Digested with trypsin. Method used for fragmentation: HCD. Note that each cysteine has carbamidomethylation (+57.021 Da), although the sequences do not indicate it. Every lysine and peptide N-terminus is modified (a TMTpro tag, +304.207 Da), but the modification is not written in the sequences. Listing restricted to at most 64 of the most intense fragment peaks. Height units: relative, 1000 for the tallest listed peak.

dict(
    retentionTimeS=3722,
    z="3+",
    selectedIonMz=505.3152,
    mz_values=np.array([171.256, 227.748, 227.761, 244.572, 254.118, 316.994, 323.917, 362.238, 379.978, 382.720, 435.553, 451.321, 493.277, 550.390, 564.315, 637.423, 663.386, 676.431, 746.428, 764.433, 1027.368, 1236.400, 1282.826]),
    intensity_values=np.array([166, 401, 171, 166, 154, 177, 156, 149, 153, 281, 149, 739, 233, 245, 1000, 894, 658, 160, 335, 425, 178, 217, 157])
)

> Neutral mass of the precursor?
1512.924 Da, obtained as 3 × (m/z − 1.00728).

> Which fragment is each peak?
362.238 b1 | 451.321 y1 | 493.277 b2 | 550.390 y2 | 564.315 b3 | 637.423 y3 | 663.386 b4 | 746.428 b5-H2O | 764.433 b5

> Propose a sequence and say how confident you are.
GMAVTISVK
How sure: 0.99
Could also be: none found

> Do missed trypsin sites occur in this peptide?
None present.